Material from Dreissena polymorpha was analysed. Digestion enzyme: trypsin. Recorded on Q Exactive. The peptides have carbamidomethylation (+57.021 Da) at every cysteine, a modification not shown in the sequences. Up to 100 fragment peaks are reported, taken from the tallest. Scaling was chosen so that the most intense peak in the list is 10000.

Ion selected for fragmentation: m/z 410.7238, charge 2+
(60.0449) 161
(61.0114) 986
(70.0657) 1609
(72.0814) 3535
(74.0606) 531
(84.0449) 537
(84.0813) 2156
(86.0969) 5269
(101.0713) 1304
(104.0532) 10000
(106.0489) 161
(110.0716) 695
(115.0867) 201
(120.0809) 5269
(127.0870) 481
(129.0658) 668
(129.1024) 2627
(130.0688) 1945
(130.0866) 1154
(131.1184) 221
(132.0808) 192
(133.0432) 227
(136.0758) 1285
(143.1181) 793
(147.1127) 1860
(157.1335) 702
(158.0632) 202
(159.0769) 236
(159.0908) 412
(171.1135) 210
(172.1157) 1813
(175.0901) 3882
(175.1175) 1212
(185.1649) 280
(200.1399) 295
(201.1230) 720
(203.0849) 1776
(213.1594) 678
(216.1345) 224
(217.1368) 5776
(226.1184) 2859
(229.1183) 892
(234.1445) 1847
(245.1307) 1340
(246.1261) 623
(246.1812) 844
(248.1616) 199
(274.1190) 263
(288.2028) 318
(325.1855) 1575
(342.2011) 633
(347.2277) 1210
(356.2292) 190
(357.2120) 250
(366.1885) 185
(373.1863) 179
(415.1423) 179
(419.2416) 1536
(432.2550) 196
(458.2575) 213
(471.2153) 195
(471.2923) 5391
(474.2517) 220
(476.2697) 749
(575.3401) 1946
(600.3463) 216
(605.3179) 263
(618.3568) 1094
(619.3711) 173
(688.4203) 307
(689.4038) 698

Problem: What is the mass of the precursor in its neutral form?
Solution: 819.433 Da, where the mass equals 2 times (m/z − 1.00728).

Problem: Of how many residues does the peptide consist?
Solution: The peptide is 7 residues long.

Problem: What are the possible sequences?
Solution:
- MAFPQVK (0.95)

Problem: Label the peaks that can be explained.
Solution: 70.0657: imm P | 72.0814: imm V | 84.0449: imm Q-NH3 | 84.0813: imm K-NH3 | 101.0713: imm Q | 104.0532: imm M | 120.0809: imm F | 129.1024: y1-H2O | 130.0866: y1-NH3 | 147.1127: y1 | 175.0901: a2 | 203.0849: b2 | 226.1184: internal PQ | 245.1307: internal FP | 246.1812: y2 | 325.1855: internal PQV | 356.2292: y3-H2O | 357.2120: y3-NH3 | 373.1863: internal FPQ | 471.2923: y4 | 618.3568: y5 | 689.4038: y6

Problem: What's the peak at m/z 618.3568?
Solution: What appears at m/z 618.3568 is y5, namely the last 5 residues (FPQVK), charge 1+.

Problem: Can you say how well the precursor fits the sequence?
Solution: The deviation from the calculated m/z of 410.7229 is +2.1 ppm.

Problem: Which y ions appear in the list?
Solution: y1, y2, y4, y5 and y6.

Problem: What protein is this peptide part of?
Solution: Uncharacterized protein (DPMN_023049, A0A9D4RAD6), residues 214 to 220.